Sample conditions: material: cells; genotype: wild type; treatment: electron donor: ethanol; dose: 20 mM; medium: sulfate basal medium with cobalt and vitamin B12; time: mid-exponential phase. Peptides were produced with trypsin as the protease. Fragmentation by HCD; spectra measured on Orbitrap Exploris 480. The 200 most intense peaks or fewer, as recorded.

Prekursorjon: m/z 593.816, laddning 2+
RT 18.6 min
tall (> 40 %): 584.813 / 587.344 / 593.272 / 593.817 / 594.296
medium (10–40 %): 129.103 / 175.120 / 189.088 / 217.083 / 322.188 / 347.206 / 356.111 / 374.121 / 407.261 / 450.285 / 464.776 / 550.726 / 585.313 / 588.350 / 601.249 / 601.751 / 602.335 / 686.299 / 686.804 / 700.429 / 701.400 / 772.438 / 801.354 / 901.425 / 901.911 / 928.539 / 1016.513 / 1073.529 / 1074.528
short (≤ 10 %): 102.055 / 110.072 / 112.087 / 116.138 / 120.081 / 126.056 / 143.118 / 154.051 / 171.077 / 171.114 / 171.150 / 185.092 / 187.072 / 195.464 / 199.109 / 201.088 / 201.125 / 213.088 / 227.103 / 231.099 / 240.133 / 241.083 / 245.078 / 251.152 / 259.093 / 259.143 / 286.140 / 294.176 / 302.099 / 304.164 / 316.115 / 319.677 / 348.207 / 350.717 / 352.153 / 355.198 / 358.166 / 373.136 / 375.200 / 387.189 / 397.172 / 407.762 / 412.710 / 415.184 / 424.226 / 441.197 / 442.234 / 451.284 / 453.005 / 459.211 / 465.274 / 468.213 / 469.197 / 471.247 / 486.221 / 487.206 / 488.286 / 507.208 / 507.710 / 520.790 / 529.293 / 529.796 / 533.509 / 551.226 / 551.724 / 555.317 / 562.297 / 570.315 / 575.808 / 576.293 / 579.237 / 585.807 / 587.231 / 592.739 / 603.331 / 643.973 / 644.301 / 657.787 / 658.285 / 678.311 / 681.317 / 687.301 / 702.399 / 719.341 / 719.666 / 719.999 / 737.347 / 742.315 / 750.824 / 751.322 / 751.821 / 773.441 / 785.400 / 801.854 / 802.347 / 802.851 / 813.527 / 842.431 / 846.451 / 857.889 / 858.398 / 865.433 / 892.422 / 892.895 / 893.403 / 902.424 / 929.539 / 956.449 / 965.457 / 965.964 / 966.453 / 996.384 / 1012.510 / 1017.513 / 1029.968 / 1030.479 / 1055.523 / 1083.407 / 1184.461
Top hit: LGDEAVNIAER
Confidence: highly likely, 90%
Formula: C49H83N15O19 | Monoisotopic mass: 1185.5990 Da | Bonds covered: 10 of 10 | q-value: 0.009 | Order not shown by the fragments: none
Assignments:
imm E	102.055
imm R-NH3	112.087
a2	143.118
b2	171.114
y1	175.120
b3	286.140
internal GDE	302.099
y2	304.164
internal DEA	316.115
internal GDEA	373.136
y3	375.200
a4	387.189
b4-H2O	397.172
b4	415.184
y8-H2O++	442.234
b5-H2O	468.213
b5	486.221
y4	488.286
precursor-H2O++	584.813
precursor-H2O++ 13C	585.313
y5	602.335
b7-H2O	681.317
y6	701.400
y6 13C	702.399
y7	772.438
y7 13C	773.441
b9-H2O	865.433
b10	1012.510
y9	1016.513
y9 13C	1017.513
y10-H2O	1055.523
y10	1073.529
y10 13C	1074.528
Another precursor seems to contribute: EEDLLHKFR/2 at m/z 593.81, with b2 259.093, y2 322.188, b3 374.121, y3 450.285, b4 487.206, y4 587.344, y5 700.429, b6 737.347, y7 928.539